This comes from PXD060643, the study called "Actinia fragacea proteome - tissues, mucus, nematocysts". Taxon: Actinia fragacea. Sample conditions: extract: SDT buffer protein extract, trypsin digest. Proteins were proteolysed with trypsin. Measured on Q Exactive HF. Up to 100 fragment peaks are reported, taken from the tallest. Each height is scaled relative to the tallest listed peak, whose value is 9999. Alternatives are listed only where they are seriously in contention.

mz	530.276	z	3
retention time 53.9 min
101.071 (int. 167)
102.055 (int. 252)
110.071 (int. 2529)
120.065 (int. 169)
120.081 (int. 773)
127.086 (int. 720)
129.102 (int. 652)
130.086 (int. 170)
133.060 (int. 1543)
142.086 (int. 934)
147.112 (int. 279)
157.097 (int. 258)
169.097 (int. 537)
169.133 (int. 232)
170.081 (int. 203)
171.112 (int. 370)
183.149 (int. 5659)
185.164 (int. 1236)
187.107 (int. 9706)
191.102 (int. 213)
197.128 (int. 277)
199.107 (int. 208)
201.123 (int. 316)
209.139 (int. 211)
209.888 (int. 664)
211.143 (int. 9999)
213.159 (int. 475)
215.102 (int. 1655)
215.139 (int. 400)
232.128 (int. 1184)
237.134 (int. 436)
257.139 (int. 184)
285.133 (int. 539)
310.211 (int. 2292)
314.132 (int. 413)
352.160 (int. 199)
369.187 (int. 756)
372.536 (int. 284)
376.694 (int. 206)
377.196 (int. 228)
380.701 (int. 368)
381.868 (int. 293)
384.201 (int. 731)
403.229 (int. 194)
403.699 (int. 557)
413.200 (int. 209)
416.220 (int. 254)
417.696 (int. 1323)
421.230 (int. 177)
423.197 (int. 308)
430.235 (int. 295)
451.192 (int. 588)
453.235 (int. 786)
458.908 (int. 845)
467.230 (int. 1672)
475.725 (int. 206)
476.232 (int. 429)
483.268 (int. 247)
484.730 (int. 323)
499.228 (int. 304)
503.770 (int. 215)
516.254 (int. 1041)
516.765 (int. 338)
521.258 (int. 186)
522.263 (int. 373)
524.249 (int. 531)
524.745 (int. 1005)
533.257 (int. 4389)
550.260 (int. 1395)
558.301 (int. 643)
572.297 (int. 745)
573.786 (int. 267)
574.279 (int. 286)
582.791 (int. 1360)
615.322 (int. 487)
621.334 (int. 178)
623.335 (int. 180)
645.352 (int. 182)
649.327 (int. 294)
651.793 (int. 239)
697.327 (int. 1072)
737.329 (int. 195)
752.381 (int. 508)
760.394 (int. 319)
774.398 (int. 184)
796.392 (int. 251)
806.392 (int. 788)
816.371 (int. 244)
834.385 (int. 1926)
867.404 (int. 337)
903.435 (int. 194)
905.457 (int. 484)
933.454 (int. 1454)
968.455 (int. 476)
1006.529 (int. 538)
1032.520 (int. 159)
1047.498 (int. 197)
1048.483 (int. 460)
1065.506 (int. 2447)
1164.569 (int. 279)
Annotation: immonium H (110.071) | immonium F (120.081) | y1 (133.060) | a2 (187.107) | b2 (215.102) | y2 (232.128) | internal-VPL (310.211) | internal-PTD (314.132) | y3-NH3 (352.160) | y3 (369.187) | y6 2+ (376.694) | internal-HVF (384.201) | internal-VPTD (413.200) | internal-PTDH (451.192) | y12 3+ (458.908) | y8-H2O 2+ (475.725) | internal-VFHV (483.268) | y8 2+ (484.730) | y4-NH3 (499.228) | y4 (516.254) | internal-HVFH (521.258) | y9-H2O 2+ (524.249) | y9-NH3 2+ (524.745) | y9 2+ (533.257) | internal-PTDHV (550.260) | y10-H2O 2+ (573.786) | y10-NH3 2+ (574.279) | y10 2+ (582.791) | y5 (615.322) | internal-PLVPTD (623.335) | internal-PTDHVF (697.327) | y6 (752.381) | y7 (867.404) | y8 (968.455) | y9-H2O (1047.498) | y9-NH3 (1048.483) | y9 (1065.506) | y10 (1164.569)
Match: DVPLVPTDHVFHVN [confident, 99%]
Chemical formula: C73H109N19O21 | Matched intensity: 49% | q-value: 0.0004 | Specificity: one end was not made by the enzyme